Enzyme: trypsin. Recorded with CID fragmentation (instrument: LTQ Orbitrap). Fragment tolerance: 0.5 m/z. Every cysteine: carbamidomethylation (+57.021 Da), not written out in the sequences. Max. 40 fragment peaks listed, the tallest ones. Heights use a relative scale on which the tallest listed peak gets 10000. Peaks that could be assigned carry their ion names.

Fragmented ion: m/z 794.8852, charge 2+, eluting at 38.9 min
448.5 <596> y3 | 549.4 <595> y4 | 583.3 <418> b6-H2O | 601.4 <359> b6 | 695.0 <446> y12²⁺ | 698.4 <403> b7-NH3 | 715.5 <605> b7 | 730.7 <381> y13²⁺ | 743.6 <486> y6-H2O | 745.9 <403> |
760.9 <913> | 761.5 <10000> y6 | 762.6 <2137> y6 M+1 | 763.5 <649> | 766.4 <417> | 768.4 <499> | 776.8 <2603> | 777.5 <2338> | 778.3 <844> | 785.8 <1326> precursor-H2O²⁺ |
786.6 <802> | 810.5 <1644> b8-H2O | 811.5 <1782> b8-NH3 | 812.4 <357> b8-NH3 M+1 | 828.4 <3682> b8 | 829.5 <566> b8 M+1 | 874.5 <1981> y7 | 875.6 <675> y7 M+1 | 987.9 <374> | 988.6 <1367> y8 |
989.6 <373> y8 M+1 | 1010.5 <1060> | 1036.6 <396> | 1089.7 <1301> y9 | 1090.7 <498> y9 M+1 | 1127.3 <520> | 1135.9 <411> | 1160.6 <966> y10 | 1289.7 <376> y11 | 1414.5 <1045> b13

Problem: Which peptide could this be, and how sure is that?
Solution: EAVEATNLPDTCIR - almost certain, 99%

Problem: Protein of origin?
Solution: Flagellar attachment zone protein 1 conserved domain-containing protein (Tb03.27F10.360, Q57WY4), residues 116 to 129.

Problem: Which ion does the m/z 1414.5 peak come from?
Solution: The ion b13 gives the peak at m/z 1414.5; it corresponds to the first 13 residues (EAVEATNLPDTCI), charge 1+.

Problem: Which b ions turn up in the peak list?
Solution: b6, b7, b8 and b13.